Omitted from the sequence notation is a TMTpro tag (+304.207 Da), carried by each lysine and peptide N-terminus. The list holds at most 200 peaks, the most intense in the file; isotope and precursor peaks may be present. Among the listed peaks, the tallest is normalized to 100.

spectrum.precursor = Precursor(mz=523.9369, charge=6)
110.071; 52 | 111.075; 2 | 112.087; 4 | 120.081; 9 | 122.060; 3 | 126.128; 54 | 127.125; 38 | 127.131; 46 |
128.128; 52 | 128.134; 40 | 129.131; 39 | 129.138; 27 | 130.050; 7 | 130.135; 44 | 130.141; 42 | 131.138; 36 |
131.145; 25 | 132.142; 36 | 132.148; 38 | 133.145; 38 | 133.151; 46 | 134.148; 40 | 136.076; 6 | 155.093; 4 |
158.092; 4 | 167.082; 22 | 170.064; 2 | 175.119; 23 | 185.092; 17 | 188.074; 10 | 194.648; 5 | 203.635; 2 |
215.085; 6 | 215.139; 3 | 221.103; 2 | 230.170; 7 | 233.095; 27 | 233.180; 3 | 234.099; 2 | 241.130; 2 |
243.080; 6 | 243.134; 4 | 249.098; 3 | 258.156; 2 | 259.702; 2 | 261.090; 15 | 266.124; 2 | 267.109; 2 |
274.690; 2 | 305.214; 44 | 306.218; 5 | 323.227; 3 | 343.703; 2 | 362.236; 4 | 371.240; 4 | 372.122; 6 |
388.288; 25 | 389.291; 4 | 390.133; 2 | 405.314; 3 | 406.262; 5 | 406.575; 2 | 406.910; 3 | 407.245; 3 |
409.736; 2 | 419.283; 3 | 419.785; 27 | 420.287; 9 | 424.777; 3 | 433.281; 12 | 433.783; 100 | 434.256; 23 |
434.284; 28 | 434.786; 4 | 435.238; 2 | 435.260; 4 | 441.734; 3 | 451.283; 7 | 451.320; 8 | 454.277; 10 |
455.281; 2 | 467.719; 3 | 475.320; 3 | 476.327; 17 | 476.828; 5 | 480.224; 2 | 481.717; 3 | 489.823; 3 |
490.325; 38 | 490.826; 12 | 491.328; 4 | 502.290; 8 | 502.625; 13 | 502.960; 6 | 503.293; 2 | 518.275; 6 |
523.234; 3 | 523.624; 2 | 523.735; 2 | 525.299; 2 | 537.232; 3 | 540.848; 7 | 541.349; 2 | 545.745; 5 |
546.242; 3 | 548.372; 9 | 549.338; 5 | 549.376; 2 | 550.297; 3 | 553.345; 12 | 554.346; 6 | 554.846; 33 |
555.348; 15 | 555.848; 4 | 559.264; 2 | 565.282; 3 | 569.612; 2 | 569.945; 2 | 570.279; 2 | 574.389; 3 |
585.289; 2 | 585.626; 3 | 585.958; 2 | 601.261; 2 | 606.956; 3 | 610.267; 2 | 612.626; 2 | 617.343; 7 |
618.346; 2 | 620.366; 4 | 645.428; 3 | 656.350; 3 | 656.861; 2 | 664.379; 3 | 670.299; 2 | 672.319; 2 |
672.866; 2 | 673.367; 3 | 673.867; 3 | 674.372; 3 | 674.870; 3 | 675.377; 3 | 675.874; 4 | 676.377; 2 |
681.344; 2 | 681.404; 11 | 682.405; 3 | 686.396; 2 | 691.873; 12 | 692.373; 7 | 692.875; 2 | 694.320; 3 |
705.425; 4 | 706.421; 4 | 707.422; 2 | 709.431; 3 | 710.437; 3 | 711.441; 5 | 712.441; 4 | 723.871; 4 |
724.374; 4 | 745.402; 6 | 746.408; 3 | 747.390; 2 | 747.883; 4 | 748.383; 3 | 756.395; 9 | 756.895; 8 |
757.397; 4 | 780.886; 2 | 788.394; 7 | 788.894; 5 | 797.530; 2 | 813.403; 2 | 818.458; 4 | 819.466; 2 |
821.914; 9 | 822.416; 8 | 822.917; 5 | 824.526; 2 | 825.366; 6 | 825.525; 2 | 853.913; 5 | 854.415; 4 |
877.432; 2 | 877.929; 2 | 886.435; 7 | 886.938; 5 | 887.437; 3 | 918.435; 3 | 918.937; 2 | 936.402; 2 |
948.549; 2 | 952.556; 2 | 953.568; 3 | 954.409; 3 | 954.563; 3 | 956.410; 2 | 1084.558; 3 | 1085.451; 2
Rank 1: EKLEMEM(+15.99)EAARHEHQVM(+15.99)LMR
Confidence: uncertain
Close rivals: EKLEMEM(+15.99)EAARHEHQVMLM(+15.99)R - outside chance; EKLEMEMEAARHEHQVM(+15.99)LM(+15.99)R - outside chance; EKLEM(+15.99)EMEAARHEHQVM(+15.99)LMR - outside chance
The peaks do not settle the modification site.
Measured neutral mass: 3137.578 Da
What each peak is, taking the likeliest candidate:
m/z 110.07: H immonium
m/z 111.08: H immonium isotope
m/z 112.09: R-NH3 immonium
m/z 126.13: tag reporter
m/z 127.13: tag reporter
m/z 127.13: tag reporter
m/z 128.13: tag reporter
m/z 128.13: tag reporter
m/z 129.13: tag reporter
m/z 129.14: tag reporter
m/z 130.14: tag reporter
m/z 130.14: tag reporter
m/z 131.14: tag reporter
m/z 131.15: tag reporter
m/z 132.14: tag reporter
m/z 132.15: tag reporter
m/z 133.15: tag reporter
m/z 133.15: tag reporter
m/z 134.15: tag reporter
m/z 158.09: y1-NH3
m/z 175.12: y1
m/z 305.21: intact tag
m/z 306.22: intact tag isotope
m/z 372.12: internal EME-H2O
m/z 390.13: internal EME
m/z 406.26: a1
m/z 424.78: b2-H2O 2+
m/z 433.78: b2 2+
m/z 434.26: b1
m/z 434.28: b2 2+ isotope
m/z 434.79: b2 2+ 2nd isotope
m/z 490.33: b3 2+
m/z 490.83: b3 2+ isotope
m/z 491.33: b3 2+ 2nd isotope
m/z 554.85: b4 2+
m/z 555.35: b4 2+ isotope
m/z 555.85: b4 2+ 2nd isotope
m/z 620.37: b5 2+

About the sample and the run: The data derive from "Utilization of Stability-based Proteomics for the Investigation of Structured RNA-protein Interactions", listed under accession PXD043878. The biological source of the sample is Homo sapiens. The sample: strain: LNCaP; material: nuclear lysate. Peptides were produced with trypsin as the protease. How were the spectra acquired? On Orbitrap Exploris 480, using HCD.